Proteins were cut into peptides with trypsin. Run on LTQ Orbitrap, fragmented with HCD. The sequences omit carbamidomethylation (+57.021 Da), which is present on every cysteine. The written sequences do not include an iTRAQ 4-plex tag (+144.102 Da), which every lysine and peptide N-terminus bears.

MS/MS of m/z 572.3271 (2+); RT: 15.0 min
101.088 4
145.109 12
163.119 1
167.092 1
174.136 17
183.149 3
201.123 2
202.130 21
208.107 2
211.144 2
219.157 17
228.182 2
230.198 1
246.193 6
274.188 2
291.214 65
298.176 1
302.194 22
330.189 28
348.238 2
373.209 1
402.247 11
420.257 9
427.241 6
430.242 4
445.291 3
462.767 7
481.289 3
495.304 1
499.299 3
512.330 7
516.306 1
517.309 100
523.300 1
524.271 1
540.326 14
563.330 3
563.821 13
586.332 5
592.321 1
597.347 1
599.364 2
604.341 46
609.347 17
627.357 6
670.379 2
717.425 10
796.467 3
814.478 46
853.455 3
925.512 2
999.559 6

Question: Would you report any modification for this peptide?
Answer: No modifications to list.

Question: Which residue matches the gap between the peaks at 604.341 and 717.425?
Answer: The separation is 113.084, consistent with leucine or isoleucine (L/I) at residue mass 113.084.

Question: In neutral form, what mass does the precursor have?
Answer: 1142.640 Da. Working: subtract the proton mass 1.00728 from the m/z, then multiply by 2.

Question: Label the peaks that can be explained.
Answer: y1 291.214; y2 420.257; y3 517.309; y4 604.341; y5 717.425; y6 814.478; b1 202.130; b2 330.189; b3 427.241; b4 540.326; b5 627.357; b7 853.455; y1-NH3 274.188; y2-H2O 402.247; y3-H2O 499.299; y4-H2O 586.332; y6-H2O 796.467; y7-NH3 925.512; y7-H2O(2+) 462.767; b4-NH3 523.300; b5-H2O 609.347; a1 174.136; a2 302.194; a4 512.330; a5 599.364; p-H2O(2+) 563.330; p-NH3(2+) 563.821; internal PL-CO 183.149; internal LS 201.123; internal PL 211.144; internal PLS 298.176; internal PLSPE 524.271; intact tag 145.109

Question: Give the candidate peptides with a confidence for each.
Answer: GQPLSPEK [90%]

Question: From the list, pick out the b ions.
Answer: b1, b2, b3, b4, b5 and b7.

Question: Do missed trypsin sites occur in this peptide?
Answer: No.